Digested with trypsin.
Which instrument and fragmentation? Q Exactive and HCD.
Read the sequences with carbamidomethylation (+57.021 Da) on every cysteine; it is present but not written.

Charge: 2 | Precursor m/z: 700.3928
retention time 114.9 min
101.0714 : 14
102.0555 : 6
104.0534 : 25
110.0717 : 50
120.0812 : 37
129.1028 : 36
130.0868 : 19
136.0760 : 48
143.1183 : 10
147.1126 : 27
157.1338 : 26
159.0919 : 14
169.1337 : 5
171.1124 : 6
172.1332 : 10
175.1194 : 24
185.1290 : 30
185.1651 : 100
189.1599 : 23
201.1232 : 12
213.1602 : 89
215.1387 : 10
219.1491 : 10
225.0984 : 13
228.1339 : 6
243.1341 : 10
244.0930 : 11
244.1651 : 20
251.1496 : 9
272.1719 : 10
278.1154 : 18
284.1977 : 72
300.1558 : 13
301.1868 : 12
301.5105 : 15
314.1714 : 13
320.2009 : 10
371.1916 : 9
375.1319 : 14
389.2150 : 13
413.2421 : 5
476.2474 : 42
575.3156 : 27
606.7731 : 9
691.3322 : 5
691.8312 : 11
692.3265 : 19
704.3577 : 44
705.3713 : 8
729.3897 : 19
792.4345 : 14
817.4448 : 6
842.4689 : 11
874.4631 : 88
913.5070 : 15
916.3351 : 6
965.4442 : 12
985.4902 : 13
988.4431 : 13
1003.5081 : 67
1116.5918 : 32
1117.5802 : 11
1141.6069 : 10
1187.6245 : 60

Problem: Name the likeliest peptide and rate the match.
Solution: LVALEGIEVSNQK - 99%

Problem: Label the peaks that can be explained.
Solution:
* 185.1651 = a2
* 213.1602 = b2
* 874.4631 = y8
* 284.1977 = b3
* 1003.5081 = y9
* 1187.6245 = y11
* 704.3577 = y6
* 476.2474 = y4
* 129.1028 = y1-18
* 1116.5918 = y10
* 185.1290 = internal-AL
* 575.3156 = y5
* 147.1126 = y1
* 157.1338 = internal-AL-28
* 130.0868 = y1-17
* 101.0714 = imm. Q
* 985.4902 = y9-18
* 389.2150 = y3
* 314.1714 = internal-ALE
* 300.1558 = internal-LEG
* 243.1341 = internal-LE
* 215.1387 = internal-LE-28
* 143.1183 = internal-VA-28
* 371.1916 = internal-ALEG
* 102.0555 = imm. E
* 817.4448 = y7
* 171.1124 = internal-VA
* 413.2421 = internal-VALE